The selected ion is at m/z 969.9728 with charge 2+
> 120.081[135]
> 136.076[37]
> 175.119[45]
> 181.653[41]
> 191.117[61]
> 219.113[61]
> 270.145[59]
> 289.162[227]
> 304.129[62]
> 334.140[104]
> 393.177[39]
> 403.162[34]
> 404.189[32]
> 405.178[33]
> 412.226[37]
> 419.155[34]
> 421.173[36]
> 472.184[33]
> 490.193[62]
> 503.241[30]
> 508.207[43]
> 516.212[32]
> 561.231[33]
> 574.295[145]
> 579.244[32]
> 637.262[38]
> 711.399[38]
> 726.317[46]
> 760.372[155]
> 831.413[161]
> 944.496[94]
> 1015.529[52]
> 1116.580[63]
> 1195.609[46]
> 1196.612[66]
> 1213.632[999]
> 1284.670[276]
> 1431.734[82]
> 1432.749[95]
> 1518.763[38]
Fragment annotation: 175.119 y1 +R | 289.162 y2 +N | 404.189 y3 +D | 574.295 y5 +GL | 760.372 y6 +W | 831.413 y7 +A | 944.496 y8 +L | 1015.529 y9 +A | 1116.580 y10 +T | 1213.632 y11 +P | 1284.670 y12 +A | 1431.734 y13 +F | 1518.763 y14 +S | 219.113 b2 +FA | 334.140 b3 +D | 421.173 b4 +S | 508.207 b5 +S | 726.317 b7 +FA | 1195.609 y11-18 | 1196.612 y11-17 | 403.162 b4-18 | 490.193 b5-18 | 637.262 b6-18 | 191.117 a2 | 393.177 a4 | 270.145 internal APT | 120.081 imm F | 1432.749 y13 M+1
Proposed sequence: FADSSFAPTALAWGLDNR, probability 0.99
Elemental formula: C88H127N23O27
Calculated mass: 1937.9272 Da
Error: +2.0 ppm
Backbone bonds with an ion: 15 of 17
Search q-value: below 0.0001
Protein: Probable glutamine synthetase GlnA4 (Glutamine synthase) (GS-II) (glnA4, I6X5K1)
Observed mass: 1937.931 Da

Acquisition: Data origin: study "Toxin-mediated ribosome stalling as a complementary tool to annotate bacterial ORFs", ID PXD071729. The material is from Mycobacterium tuberculosis H37Rv. Protease for the digest: trypsin. The peptides were measured on Orbitrap Eclipse.